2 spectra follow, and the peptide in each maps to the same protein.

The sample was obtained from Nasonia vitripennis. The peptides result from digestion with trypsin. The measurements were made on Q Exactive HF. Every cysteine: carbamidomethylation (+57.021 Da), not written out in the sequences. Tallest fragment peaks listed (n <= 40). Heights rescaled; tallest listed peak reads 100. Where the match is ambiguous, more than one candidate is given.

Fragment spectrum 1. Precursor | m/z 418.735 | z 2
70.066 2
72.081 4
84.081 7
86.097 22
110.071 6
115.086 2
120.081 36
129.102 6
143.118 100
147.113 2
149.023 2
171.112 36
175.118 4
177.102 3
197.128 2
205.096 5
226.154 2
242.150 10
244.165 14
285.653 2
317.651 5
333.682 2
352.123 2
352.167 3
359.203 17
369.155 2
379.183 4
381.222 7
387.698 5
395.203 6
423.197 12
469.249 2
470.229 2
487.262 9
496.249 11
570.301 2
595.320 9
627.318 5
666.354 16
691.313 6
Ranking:
  GLAVDHPK, probability 0.99
Annotation: imm. P = 70.066, imm. V = 72.081, imm. K-NH3 = 84.081, imm. L/I = 86.097, imm. H = 110.071, y1-H2O = 129.102, a2 = 143.118, y1 = 147.113, b2 = 171.112, y2-H2O = 226.154, b3 = 242.150, y2 = 244.165, y6(2+) = 333.682, y3 = 381.222, internal AVDH = 423.197, y4 = 496.249, y5 = 595.320, y6 = 666.354

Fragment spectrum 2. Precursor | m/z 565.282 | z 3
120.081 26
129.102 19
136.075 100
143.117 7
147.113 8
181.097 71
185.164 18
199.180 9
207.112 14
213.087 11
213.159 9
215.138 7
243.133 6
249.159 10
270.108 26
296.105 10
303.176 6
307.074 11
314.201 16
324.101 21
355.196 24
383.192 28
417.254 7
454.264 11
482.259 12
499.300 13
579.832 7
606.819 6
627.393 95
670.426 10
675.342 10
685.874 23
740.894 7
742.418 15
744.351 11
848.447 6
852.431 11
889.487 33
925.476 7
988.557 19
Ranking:
  YCPDGLVFDPLNRK, probability 0.99
Annotation: imm. F = 120.081, y1-H2O = 129.102, imm. Y = 136.075, y1 = 147.113, internal LV-CO = 185.164, internal PD = 213.087, internal LV = 213.159, internal PDG = 270.108, a2 = 296.105, y5(2+) = 314.201, b2 = 324.101, internal PDGL = 383.192, y3 = 417.254, internal PDGLV = 482.259, y10(2+) = 579.832, y5 = 627.393, y12(2+) = 685.874, y6 = 742.418, y7 = 889.487, y8 = 988.557

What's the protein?
Chitin-binding type-2 domain-containing protein (A0A7M6W8F9).

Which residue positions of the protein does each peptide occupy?
YCPDGLVFDPLNRK (52-65), GLAVDHPK (170-177).

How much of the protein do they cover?
Covered residues: 22/234 (9%).